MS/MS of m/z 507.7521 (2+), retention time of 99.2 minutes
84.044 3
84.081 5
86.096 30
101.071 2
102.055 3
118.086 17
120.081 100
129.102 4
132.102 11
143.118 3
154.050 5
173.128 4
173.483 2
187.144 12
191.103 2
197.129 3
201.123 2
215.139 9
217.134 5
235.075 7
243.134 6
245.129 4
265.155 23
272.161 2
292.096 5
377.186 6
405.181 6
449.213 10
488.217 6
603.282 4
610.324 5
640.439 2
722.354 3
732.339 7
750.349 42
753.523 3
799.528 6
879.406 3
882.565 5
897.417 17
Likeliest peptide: SM[+15.9949]GITPFFV
Reliability: 0.99
PTMs: oxidation on M2; Calculated monoisotopic mass: 1013.4892 Da; Share of listed intensity explained: 74%; Backbone bonds with an ion: 6 of 8; Source protein: Nipped-B-like protein (NIPBL, Q6KC79); Location: 1416-1424
Ions assigned:
y1 118.086
y2 265.155
y5 610.324
b2 235.075
b3 292.096
b4 405.181
b6 603.282
b7 750.349
b8 897.417
b5-H2O 488.217
b7-H2O 732.339
b8-H2O 879.406
a4 377.186
a7 722.354
int PF-CO 217.134
int PF 245.129
int GIT 272.161
Imm-L/I 86.096
Imm-F 120.081
Likely interfering peptide: TLLKALLEI, 2+, precursor 507.33. Ions: y1 132.102, b2 215.139, b6 640.439, b7 753.523, y7 799.528, b8 882.565

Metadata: The biological source of the sample is Homo sapiens. Sample conditions: run type: fraction series; strain: SK-N-MC expressing HLA-A*02:01; material: cells; health: Ewing sarcoma; treatment: interferon gamma; dose: 100 IU/mL; time: 24 h; extract: HLA class I peptides (bb7.2 immunoprecipitation); fraction: 10. Take into account that no protease digestion was applied to these peptides. For these measurements the instrument was Orbitrap Fusion and fragmentation was done by HCD.